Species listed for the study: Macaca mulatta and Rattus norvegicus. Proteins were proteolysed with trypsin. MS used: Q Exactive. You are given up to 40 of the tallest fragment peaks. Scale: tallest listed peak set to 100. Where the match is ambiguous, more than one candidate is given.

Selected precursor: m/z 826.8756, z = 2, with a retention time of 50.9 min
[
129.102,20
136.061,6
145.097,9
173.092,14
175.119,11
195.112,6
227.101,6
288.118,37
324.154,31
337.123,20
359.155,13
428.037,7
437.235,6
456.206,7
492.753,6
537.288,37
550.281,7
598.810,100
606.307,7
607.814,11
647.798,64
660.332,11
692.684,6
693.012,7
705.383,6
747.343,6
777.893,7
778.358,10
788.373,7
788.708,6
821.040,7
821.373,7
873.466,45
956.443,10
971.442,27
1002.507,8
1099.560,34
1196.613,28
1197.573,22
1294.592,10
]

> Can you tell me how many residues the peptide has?
It has 15 residues.

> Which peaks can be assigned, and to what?
175.119 is y(1) +R; 537.288 is y(4) +PHQ; 971.442 is y(8); 1294.592 is y(11) +PPE; 647.798 is y(11)++; 173.092 is b(2) +TA; 288.118 is b(3) +D; 359.155 is b(4) +A; 456.206 is b(5) +P; 606.307 is y(5)-H3PO4; 705.383 is y(6)-H3PO4; 873.466 is y(8)-H3PO4; 437.235 is y(8)-H3PO4++; 1002.507 is y(9)-H3PO4; 1099.560 is y(10)-H3PO4; 550.281 is y(10)-H3PO4++; 1196.613 is y(11)-H3PO4; 598.810 is y(11)-H3PO4++; 145.097 is a(2); 195.112 is PP internal; 227.101 is PE internal; 324.154 is PPE internal

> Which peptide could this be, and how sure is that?
- TADAPPEPAVS(ph)PHQR	99%

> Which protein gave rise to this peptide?
Protein FAM171A1 (FAM171A1, H9FR88, Macaca mulatta), residues 839 to 853; it is shared, with other genes numbering 1.

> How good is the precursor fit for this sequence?
By calculation the m/z is 826.8751, which means an error of +0.7 ppm.

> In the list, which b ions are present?
b2, b3, b4 and b5.